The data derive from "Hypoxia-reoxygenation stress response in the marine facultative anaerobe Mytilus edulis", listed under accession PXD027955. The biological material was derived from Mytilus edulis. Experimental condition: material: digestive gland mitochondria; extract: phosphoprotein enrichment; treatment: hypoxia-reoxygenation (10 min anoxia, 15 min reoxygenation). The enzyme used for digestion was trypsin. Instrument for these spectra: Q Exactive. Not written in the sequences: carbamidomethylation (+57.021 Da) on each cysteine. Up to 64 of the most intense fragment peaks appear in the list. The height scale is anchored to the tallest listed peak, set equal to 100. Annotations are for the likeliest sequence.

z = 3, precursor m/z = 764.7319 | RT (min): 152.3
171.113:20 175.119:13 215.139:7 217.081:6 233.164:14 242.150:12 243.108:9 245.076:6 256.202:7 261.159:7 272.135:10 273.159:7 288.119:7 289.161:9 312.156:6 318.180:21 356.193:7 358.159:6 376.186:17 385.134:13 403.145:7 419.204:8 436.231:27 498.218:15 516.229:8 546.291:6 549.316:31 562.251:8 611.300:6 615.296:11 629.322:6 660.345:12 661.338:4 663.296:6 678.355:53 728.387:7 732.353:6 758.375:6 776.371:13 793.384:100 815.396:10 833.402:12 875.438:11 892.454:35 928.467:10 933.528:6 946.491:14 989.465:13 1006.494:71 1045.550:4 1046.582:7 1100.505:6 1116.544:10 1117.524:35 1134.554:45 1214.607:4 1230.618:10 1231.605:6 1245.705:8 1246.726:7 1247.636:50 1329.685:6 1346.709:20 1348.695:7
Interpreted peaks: [(793.384, "y6"), (1006.494, "y8"), (678.355, "y5"), (1247.636, "y10"), (1134.554, "y9"), (892.454, "y7"), (1117.524, "y9-NH3"), (549.316, "y4"), (436.231, "y3"), (318.180, "b3"), (171.113, "b2"), (1346.709, "y11"), (376.186, "FLD internal"), (233.164, "FL-CO internal"), (946.491, "b9"), (989.465, "y8-NH3"), (175.119, "y1"), (242.150, "LQ internal"), (660.345, "y5-H2O"), (833.402, "b8"), (1230.618, "y10-NH3"), (1116.544, "y9-H2O"), (928.467, "b9-H2O"), (815.396, "b8-H2O"), (272.135, "y2-NH3"), (289.161, "y2"), (243.108, "QN internal"), (419.204, "y3-NH3"), (403.145, "DADT internal"), (288.119, "ADT internal"), (215.139, "TL internal"), (261.159, "FL internal"), (356.193, "LQN internal"), (245.076, "DE internal"), (1329.685, "y11-NH3"), (732.353, "b7"), (358.159, "DEL internal"), (217.081, "DT internal"), (546.291, "b5"), (1045.550, "b10")]
Putative IDs: {"AVFLDADTLVLQNVDELFNR": "99%"}
Modifications: none; Chemical formula: C103H162N26O33; Precursor error: -2.6 ppm; Matched intensity: 81%; Backbone bonds with an ion: 16 of 19; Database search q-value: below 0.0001; Order not fixed by the main ion series: A1-V2, L4-D5, A6-D7